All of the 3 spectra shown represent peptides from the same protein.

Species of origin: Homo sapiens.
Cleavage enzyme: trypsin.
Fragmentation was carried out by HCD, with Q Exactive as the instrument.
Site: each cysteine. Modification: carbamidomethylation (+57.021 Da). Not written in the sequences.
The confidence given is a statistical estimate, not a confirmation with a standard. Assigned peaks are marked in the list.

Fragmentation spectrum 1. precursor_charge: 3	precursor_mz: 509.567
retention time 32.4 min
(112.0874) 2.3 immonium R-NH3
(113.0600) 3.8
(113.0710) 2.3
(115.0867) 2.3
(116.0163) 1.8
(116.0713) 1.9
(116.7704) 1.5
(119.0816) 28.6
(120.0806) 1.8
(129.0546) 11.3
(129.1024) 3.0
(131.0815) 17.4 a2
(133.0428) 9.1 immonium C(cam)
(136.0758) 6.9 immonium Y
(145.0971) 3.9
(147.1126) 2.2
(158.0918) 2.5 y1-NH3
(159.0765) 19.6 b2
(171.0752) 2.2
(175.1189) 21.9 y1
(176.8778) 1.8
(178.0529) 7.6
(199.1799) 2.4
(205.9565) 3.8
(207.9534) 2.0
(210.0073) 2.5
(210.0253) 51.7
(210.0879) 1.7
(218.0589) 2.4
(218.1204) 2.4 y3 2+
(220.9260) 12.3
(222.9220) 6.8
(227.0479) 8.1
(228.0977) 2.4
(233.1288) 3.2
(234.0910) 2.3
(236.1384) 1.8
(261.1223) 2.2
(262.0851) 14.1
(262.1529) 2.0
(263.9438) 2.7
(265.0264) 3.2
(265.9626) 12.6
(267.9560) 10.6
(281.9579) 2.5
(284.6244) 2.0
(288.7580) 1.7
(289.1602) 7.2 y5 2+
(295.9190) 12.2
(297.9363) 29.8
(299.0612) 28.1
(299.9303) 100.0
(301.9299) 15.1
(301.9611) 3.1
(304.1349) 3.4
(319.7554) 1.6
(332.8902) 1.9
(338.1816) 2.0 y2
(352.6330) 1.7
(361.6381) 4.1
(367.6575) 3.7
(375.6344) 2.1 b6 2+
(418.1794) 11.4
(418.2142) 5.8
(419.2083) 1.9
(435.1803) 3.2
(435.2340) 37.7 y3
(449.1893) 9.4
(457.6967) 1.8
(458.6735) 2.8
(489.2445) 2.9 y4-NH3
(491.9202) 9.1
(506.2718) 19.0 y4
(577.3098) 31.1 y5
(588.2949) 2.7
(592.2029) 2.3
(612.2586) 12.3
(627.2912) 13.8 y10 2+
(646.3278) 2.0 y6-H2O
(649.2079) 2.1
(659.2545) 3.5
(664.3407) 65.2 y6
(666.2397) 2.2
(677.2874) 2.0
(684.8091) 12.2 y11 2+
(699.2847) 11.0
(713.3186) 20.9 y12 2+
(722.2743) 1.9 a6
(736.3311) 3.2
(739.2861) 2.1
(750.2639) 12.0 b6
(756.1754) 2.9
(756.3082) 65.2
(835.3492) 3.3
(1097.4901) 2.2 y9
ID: TGN[Deamidated]RCCISAAPYR, firm

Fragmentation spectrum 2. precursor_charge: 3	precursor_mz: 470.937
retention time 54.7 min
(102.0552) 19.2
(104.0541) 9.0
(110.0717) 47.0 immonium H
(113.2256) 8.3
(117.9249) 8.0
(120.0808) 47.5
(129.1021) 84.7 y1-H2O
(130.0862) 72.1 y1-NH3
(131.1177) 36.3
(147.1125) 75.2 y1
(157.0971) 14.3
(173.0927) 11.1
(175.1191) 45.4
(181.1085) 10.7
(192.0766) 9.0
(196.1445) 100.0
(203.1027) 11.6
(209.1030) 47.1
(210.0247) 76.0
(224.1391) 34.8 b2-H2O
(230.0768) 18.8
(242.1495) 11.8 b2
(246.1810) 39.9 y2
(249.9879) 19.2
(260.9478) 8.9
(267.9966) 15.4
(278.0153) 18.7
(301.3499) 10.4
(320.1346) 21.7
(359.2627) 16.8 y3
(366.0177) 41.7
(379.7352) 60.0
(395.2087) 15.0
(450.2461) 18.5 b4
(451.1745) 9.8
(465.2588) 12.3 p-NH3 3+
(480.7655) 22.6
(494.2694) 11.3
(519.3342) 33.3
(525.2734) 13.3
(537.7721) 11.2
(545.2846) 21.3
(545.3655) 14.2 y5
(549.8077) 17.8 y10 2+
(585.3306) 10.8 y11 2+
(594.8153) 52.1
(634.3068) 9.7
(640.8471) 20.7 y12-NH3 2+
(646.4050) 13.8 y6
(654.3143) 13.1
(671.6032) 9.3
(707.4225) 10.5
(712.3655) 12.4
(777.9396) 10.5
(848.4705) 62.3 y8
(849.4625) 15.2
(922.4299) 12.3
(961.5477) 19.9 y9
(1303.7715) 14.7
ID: LQAHISDTSVIVK, firm

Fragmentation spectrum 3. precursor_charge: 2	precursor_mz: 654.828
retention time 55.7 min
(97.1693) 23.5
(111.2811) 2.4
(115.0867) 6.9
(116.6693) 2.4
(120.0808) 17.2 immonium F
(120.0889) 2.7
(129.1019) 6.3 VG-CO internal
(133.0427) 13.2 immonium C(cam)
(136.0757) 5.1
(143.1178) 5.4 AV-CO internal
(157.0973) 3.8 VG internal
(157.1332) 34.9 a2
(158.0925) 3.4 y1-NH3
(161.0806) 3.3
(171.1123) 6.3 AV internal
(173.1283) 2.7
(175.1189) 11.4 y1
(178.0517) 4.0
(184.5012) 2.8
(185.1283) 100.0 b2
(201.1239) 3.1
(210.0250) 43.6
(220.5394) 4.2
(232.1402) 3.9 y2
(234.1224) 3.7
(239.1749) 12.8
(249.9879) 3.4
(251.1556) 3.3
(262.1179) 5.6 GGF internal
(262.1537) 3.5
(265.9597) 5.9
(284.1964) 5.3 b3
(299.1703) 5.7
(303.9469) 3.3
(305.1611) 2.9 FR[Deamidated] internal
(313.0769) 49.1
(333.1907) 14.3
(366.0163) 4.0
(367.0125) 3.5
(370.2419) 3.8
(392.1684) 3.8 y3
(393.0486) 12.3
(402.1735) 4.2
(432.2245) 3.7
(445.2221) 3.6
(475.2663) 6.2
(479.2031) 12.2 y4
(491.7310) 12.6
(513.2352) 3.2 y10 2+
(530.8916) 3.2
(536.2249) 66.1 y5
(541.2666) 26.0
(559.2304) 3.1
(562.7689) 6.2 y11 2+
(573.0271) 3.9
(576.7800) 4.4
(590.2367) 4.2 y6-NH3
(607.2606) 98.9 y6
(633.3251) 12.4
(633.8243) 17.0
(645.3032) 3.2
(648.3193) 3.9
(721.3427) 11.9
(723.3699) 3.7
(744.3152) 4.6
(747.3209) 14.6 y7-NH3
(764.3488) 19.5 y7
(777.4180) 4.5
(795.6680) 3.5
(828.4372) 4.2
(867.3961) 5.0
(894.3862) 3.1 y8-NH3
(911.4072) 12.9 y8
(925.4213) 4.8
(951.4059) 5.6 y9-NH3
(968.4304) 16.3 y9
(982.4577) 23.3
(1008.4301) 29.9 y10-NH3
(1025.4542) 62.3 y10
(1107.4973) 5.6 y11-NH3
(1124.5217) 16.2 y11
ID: IAVGGFR[Deamidated]AGSCGR, good

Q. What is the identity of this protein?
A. Keratin, type II cuticular Hb5 (KRT85, P78386).

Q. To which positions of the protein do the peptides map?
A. TGNRCCISAAPYR (28-40), IAVGGFRAGSCGR (66-78), LQAHISDTSVIVK (267-279).

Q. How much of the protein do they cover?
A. 39 of its 507 residues (8%).